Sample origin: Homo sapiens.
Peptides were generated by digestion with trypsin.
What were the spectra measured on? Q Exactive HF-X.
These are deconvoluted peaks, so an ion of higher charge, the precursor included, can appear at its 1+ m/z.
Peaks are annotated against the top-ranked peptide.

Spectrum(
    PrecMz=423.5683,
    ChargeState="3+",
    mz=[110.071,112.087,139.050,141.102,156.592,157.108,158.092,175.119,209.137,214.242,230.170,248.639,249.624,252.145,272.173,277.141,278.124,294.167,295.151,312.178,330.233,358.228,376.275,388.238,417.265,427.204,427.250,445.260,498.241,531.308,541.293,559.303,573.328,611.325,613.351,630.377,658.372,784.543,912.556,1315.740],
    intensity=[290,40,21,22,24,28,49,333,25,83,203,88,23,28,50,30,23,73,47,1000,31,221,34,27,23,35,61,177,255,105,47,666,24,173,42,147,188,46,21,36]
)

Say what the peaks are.
110.071 H immonium; 112.087 R-NH3 immonium; 156.592 y2^2; 157.108 y1-H2O; 158.092 y1-NH3; 175.119 y1; 230.170 tag ion; 249.624 y4^2; 294.167 y2-H2O; 295.151 y2-NH3; 312.178 y2; 330.233 a1; 358.228 b1; 417.265 a2; 427.204 y3; 427.250 b2-H2O; 445.260 b2; 498.241 y4; 531.308 a3; 541.293 b3-H2O; 559.303 b3; 611.325 y5; 630.377 a4; 658.372 b4

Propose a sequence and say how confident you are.
(tmt)-QSNVIADHR (99%)

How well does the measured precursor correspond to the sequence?
Calculated m/z: 423.5685; error: -0.4 ppm.